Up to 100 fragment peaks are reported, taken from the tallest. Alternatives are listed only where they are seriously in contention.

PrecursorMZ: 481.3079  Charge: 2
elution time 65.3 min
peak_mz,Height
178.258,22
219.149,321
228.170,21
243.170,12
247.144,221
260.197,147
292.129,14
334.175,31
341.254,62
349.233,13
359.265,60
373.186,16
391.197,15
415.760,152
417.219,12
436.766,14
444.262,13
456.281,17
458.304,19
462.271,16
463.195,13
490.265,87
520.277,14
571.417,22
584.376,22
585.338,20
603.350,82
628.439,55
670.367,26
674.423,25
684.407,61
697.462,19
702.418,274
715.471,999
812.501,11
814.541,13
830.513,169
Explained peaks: 260.197 (y2) | 359.265 (y3) | 571.417 (y5) | 628.439 (y6) | 715.471 (y7) | 814.541 (y8) | 247.144 (b2) | 334.175 (b3) | 391.197 (b4) | 490.265 (b5) | 603.350 (b6) | 702.418 (b7) | 830.513 (b8) | 415.760 (b8++) | 243.170 (y2-NH3) | 341.254 (y3-H2O) | 697.462 (y7-H2O) | 349.233 (y7-H2O++) | 373.186 (b4-H2O) | 585.338 (b6-H2O) | 684.407 (b7-H2O) | 812.501 (b8-H2O) | 219.149 (a2) | 462.271 (a5) | 674.423 (a7) | 228.170 (int VK)
Proposed peptides: {"FVSGVIVKI": "very high"}
Modifications: none | Molecular formula: C47H80N10O11 | Matched intensity: 94% | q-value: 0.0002 | Source protein: La-related protein 7 (LARP7, Q4G0J3) | Location: 451-459 | Precursor neutral mass: 960.601 Da

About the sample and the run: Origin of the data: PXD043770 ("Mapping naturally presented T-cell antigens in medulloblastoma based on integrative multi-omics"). Biological source: Homo sapiens. Sample details: material: brain tumor tissue; clinical group: medulloblastoma; extract: HLA class I immunoprecipitation (W6/32). No protease step here; the peptides were measured undigested. The fragmentation method was CID, and the measurements were made on Orbitrap Fusion Lumos.